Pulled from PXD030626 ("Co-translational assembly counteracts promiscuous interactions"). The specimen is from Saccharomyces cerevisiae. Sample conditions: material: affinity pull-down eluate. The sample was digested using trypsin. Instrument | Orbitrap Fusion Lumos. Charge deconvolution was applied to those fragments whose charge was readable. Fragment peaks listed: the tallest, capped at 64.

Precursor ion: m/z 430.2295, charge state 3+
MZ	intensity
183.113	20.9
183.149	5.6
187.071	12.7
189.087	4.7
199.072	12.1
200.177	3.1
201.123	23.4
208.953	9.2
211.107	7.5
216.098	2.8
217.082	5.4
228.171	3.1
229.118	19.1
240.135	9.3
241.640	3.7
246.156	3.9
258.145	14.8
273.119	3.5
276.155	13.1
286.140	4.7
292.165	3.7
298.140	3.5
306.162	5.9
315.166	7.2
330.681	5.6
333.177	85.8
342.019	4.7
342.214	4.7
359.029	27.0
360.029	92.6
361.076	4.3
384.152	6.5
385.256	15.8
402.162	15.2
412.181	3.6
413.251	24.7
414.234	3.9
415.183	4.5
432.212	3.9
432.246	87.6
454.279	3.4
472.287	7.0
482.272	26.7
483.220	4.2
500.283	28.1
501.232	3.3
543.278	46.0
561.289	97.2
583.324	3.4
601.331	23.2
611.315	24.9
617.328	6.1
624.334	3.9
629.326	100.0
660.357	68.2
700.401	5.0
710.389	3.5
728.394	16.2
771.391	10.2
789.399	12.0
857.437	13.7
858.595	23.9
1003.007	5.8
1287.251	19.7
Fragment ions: -
Proposed sequence: unassigned
Precursor neutral mass: 1287.667 Da